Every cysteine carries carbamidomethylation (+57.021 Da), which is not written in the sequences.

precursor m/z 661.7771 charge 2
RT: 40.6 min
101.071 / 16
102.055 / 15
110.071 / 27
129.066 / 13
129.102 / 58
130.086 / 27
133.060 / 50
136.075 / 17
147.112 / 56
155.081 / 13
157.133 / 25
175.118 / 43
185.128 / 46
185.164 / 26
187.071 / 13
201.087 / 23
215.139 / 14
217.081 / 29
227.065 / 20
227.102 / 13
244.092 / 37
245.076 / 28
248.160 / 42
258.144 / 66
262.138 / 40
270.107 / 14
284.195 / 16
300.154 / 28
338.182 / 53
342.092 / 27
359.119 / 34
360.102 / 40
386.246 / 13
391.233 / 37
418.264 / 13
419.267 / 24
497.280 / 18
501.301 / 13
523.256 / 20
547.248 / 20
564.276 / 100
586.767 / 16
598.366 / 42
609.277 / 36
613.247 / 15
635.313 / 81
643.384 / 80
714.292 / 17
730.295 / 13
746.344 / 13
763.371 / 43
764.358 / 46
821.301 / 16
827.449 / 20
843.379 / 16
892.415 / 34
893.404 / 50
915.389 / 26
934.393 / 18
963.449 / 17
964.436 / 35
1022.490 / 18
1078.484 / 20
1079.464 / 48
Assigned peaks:
| m/z | ion |
|---|---|
| 175.118 | y1 |
| 338.182 | y2 |
| 564.276 | y4 |
| 635.313 | y5 |
| 764.358 | y6 |
| 893.404 | y7 |
| 964.436 | y8 |
| 1079.464 | y9 |
| 244.092 | b2 |
| 359.119 | b3 |
| 547.248 | y4-NH3 |
| 746.344 | y6-H2O |
| 227.065 | b2-NH3 |
| 342.092 | b3-NH3 |
| 101.071 | Q immonium |
| 102.055 | E immonium |
| 136.075 | Y immonium |
ID: DQDAEQ[+0.9840]APEYR [likely]; alternatively DQ[+0.9840]DAEQAPEYR [unlikely]
Source protein: Myelin-oligodendrocyte glycoprotein (Mog, Q61885)
Measured neutral mass: 1321.540 Da

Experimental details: Biological source: Mus musculus. Proteins were cut into peptides with trypsin. The measurements used Q Exactive Plus as the mass spectrometer and HCD for fragmentation.